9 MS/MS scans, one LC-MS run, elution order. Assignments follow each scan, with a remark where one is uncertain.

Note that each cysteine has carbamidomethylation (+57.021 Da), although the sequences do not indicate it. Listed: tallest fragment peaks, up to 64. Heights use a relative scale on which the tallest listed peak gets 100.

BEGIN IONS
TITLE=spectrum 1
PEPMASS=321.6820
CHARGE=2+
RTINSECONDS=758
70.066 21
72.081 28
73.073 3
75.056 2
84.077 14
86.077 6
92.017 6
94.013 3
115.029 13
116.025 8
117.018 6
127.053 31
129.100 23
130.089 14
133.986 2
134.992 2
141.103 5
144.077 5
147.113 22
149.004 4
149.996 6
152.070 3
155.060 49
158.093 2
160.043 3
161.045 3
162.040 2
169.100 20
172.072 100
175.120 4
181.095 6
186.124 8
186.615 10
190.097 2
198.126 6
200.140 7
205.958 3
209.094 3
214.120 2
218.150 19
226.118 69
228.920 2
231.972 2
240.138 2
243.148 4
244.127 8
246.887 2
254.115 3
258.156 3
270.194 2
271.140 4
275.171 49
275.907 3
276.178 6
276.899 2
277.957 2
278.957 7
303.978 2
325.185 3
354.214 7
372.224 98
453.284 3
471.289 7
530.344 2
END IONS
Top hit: GNVPGAK
Probability: 0.75
Next best: something else - 0.25
Marked peaks: y1 (147.113) | y2 (218.150) | y3 (275.171) | y4 (372.224) | y4^2 (186.615) | y5 (471.289) | b2 (172.072) | b3 (271.140) | y2-H2O (200.140) | y4-H2O (354.214) | b3-NH3 (254.115) | a2 (144.077) | a3 (243.148) | int(NV-CO) (186.124) | int(NV) (214.120) | int(PGA) (226.118) | int(VPGA) (325.185) | imm P (70.066) | imm V (72.081)

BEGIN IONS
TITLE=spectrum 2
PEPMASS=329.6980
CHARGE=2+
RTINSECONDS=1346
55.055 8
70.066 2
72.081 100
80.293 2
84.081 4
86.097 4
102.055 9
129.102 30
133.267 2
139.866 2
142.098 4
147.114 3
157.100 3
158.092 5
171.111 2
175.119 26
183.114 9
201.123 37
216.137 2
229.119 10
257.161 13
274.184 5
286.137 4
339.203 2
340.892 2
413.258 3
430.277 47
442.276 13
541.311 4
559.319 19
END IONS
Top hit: not identified

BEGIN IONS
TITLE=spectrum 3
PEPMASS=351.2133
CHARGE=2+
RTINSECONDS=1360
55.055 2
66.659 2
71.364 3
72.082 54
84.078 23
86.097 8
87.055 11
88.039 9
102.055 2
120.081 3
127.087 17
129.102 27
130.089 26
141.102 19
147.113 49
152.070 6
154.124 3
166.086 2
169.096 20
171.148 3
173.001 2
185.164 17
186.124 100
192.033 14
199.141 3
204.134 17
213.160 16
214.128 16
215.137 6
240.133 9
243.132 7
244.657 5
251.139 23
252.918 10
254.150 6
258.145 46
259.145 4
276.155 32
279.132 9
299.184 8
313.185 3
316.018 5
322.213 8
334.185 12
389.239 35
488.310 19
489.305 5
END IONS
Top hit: not identified

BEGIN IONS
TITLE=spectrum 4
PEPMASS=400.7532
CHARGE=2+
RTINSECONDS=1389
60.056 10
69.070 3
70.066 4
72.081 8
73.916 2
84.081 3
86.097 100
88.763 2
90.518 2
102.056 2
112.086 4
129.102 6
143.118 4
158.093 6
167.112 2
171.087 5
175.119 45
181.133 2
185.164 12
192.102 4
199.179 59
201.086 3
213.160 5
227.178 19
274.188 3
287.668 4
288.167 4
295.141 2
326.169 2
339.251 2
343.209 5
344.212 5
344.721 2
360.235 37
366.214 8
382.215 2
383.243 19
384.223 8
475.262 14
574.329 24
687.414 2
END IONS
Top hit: unidentified

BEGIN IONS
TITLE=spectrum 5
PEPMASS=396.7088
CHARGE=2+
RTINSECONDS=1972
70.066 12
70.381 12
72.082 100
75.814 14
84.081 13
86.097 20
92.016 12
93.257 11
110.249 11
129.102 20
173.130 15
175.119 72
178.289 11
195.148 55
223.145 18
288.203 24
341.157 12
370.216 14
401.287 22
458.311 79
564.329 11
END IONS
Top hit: not identified

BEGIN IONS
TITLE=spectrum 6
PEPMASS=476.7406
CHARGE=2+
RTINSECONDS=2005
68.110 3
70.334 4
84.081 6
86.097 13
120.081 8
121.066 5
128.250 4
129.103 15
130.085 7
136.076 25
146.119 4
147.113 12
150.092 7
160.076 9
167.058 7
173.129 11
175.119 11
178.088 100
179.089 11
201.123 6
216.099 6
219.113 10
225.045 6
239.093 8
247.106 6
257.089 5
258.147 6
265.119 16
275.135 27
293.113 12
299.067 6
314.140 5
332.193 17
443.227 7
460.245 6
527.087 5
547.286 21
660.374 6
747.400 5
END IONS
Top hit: no reliable match

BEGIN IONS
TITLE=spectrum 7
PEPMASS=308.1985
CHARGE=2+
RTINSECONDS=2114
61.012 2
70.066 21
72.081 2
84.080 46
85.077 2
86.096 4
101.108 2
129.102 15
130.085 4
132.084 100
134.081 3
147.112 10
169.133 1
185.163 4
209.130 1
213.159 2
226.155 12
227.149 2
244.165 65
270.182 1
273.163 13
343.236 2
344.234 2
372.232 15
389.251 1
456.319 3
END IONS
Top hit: no reliable match

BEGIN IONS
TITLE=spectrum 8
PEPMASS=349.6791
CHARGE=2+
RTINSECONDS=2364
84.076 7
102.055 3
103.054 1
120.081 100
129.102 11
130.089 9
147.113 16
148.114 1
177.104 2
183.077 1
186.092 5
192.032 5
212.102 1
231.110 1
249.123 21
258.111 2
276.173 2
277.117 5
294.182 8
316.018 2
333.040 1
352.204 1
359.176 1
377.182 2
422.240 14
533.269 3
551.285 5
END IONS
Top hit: no reliable match

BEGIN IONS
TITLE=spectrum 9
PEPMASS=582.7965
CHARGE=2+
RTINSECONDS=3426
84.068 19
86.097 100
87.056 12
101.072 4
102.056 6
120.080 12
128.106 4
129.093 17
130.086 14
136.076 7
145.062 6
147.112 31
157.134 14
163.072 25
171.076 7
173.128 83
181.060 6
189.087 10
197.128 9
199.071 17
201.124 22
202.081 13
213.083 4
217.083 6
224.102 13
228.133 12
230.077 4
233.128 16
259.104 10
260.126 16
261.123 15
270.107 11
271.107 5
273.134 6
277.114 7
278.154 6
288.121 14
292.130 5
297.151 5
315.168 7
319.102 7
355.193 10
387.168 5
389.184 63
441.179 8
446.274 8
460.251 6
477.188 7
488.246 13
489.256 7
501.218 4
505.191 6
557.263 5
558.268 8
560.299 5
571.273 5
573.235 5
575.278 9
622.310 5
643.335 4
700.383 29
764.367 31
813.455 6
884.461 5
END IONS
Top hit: no confident match

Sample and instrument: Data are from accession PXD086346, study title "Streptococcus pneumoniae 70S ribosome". Organism of origin: Streptococcus pneumoniae TIGR4. Recorded for this sample: strain: TIGR4; material: purified 70S ribosome; extract: in-gel trypsin digest, three gel slices. The peptides come from proteins digested with trypsin. Measurements were performed with Q Exactive HF as the instrument.